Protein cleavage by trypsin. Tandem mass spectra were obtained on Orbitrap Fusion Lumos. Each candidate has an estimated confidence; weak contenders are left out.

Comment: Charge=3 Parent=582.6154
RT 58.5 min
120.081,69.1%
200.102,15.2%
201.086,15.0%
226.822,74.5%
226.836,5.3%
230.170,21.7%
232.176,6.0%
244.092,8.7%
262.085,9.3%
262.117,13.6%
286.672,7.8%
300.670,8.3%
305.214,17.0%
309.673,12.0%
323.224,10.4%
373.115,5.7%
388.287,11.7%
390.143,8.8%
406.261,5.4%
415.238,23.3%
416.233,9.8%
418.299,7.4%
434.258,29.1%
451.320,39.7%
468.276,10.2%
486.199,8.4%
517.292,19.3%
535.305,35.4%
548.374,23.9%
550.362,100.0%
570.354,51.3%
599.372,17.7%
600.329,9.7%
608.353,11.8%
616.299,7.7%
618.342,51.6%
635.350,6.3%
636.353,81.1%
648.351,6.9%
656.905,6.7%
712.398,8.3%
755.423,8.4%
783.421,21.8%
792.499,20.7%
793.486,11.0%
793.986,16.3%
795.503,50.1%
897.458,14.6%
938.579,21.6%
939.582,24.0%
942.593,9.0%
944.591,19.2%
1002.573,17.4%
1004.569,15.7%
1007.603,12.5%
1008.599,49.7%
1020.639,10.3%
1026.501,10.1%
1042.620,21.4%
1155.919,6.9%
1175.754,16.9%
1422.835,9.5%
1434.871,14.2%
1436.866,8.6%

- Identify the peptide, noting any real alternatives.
  [TMTpro]-ETTFNELM[Oxidation]NQQA
Probability correct: 0.98

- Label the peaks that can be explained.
  120.081 = imm F; 200.102 = y2-H2O; 201.086 = y2-NH3; 305.214 = cleaved tag; 390.143 = M[Oxidation]NQ internal; 406.261 = a1; 434.258 = b1; 517.292 = b2-H2O; 535.305 = b2; 608.353 = a3; 618.342 = b3-H2O; 636.353 = b3; 755.423 = a4; 783.421 = b4; 897.458 = b5; 1026.501 = b6

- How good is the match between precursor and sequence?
  With a calculated m/z of 582.6160, the error comes to -1.1 ppm.